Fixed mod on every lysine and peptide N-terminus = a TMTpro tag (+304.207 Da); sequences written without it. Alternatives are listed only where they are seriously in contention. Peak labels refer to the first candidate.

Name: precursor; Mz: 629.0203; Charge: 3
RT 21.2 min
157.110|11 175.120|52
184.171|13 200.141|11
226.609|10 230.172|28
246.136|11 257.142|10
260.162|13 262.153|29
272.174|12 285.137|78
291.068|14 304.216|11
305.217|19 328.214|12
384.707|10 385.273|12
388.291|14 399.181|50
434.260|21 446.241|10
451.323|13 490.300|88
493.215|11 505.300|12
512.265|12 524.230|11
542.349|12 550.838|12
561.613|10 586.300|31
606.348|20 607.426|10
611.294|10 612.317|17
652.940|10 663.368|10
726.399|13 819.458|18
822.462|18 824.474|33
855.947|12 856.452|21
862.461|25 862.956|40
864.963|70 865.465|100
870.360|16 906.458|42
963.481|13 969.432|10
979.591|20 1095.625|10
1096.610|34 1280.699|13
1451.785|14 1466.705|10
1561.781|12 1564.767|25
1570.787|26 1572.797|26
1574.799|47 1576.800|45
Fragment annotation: y1 at 175.120; y2 at 607.426; y2++ at 304.216; y6 at 979.591; y6++ at 490.300; y11 at 1451.785; y11++ at 726.399; b1 at 434.260; b2 at 505.300; b3 at 606.348; b4 at 663.368; b6 at 906.458; b7 at 963.481; y1-H2O at 157.110; whole tag at 305.217
Candidate sequences:
- EATGQDGVSEKR 99%
Modifications: only the fixed ones | Theoretical neutral mass: 1884.0198 Da | Precursor error: +10.2 ppm | Intensity explained: 25% | Cleavages seen: 8 of 11 | Source protein: N-chimaerin (Chn1, Q91V57) | Taxon: Mus musculus | Measured neutral mass: 1884.039 Da | Residues the ladder does not order: Q5-D6, V8-E10

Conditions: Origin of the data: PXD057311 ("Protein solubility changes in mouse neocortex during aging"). The analysed material came from Mus musculus. Sample details: run type: fraction series; material: neocortex; fraction: basic pH fraction 42. Proteolysis: trypsin. Measured on Orbitrap Exploris 480 (HCD).